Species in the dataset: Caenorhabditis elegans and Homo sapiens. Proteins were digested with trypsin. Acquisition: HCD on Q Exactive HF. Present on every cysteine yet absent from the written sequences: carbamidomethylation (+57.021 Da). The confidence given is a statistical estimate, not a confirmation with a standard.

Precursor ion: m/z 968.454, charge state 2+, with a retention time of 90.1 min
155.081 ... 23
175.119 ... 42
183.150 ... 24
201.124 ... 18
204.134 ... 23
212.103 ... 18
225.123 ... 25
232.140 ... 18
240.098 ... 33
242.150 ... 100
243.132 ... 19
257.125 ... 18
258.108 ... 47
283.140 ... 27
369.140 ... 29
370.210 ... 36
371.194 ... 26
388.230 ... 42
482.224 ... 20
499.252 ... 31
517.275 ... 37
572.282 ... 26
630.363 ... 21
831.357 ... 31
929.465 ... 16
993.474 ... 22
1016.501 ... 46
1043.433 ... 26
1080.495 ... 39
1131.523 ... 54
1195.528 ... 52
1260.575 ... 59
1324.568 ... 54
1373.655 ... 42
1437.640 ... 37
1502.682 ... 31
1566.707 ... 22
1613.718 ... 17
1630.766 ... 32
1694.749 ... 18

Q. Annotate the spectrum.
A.
175.119: y1
225.123: b2-NH3
240.098: internal-QE-H2O
242.150: b2
257.125: internal-QQ
258.108: internal-QE
370.210: b3
371.194: internal-QEL
388.230: y3
482.224: b4-NH3
499.252: b4
517.275: y4
630.363: y5
929.465: y8-CH4SO
993.474: y8
1016.501: y9-CH4SO
1080.495: y9
1131.523: y10-CH4SO
1195.528: y10
1260.575: y11-CH4SO
1324.568: y11
1373.655: y12-CH4SO
1437.640: y12
1566.707: y13
1630.766: y14-CH4SO
1694.749: y14

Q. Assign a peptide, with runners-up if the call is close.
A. IQQELEDSSM[+15.9949]ELENVR
Probability correct: 0.99

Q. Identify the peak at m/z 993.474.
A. m/z: 993.474 | Ion: y8 | Description: the last 8 residues (SMELENVR), charge 1+

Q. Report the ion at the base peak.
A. m/z 242.150 is b2: the first 2 residues (IQ), charge 1+.

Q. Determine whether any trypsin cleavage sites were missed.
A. No, none.